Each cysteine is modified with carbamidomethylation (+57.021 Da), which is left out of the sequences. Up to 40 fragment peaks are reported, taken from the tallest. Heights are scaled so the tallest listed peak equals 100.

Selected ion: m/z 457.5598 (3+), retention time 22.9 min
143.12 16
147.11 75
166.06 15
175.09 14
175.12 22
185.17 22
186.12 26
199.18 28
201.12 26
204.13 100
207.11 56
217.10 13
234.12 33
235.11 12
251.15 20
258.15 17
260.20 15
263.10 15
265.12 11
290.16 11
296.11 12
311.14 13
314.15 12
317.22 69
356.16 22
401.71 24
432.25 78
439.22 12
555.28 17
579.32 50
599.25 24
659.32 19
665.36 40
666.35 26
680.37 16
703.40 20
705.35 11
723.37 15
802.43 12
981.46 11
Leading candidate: NFKEEGSFDLGK
Assignment confidence: 0.99
Could also be: none in contention
Chemical formula: C61H91N15O21
Calculated mass: 1369.6514 Da
Precursor error: +4.5 ppm
Bonds covered: 9 of 11
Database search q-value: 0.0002
Stretches of unproven order: N1-F2
Explained peaks:
y1 147.11
y2 204.13
y3 317.22
y4 432.25
y5 579.32
y5²⁺ 290.16
y6 666.35
y7 723.37
y9 981.46
y10²⁺ 555.28
y2-H2O 186.12
y7-H2O 705.35
a2 234.12
internal SF-CO 207.11
internal SF-H2O 217.10
internal SF 235.11
internal KE 258.15
internal FD 263.10

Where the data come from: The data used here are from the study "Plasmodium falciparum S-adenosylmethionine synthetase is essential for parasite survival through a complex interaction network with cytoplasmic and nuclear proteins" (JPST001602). Sample details: organism: Plasmodium falciparum; strain: NF54; extract: streptavidin pull-down of biotinylated proteins; method: nanoLC-MS/MS Orbitrap Exploris 480 DDA positive mode. Digested with trypsin. Note that fragmentation was by HCD.